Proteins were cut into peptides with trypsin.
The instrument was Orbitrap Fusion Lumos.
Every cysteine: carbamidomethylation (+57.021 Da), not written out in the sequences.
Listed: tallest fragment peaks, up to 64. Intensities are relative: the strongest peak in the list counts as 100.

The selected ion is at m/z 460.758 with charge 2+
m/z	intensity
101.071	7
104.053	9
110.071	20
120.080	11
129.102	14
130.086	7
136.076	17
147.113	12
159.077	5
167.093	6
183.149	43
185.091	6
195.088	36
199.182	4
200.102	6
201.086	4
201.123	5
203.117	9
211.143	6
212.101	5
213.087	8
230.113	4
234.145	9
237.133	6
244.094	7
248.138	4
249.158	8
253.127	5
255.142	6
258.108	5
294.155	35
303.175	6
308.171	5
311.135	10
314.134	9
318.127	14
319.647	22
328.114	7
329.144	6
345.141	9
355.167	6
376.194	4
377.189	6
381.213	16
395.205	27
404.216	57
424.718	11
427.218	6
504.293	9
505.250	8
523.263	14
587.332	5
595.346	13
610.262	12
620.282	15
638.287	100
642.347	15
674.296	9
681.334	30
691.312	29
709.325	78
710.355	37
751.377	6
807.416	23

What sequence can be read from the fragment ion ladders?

A precursor at m/z 460.758 with charge 2+ means a neutral mass of 919.501 Da.

From a start of water plus a proton (19.018), the y ions read from the C-terminal end:
y1 147.113: +128.095 = K
y2 234.145: +87.032 = S
y3 381.213: +147.068 = F
y5 595.346: +214.133 = possibly L/I + T
y7 807.416: +212.070 = possibly D + P
From the last y ion to the intact peptide (MH+): 113.09 = L/I

b series (read from the N-terminus; start 1.007, a proton):
b2 211.143: +210.136 = possibly L/I + P
b4 427.218: +216.075 = possibly D + T, or E + S

Joining the ladders at b 211.143 and y 807.416: 97.04 = P
Joining the ladders at b 211.143 and y 595.346: 115.03 = D
Joining the ladders at b 427.218 and y 595.346: 101.05 = T
Joining the ladders at b 427.218 and y 381.213: 113.08 = L/I

matched_peptide = LPDTLFSK; calculated_mass = 919.501 Da. Note that the steps do not separate L from I.

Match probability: 99%
Annotation:
147.113 y1
234.145 y2
381.213 y3
595.346 y5
807.416 y7
404.216 y7(2+)
211.143 b2
427.218 b4
129.102 y1-H2O
130.086 y1-NH3
183.149 a2
314.134 int. PDT
120.080 immonium F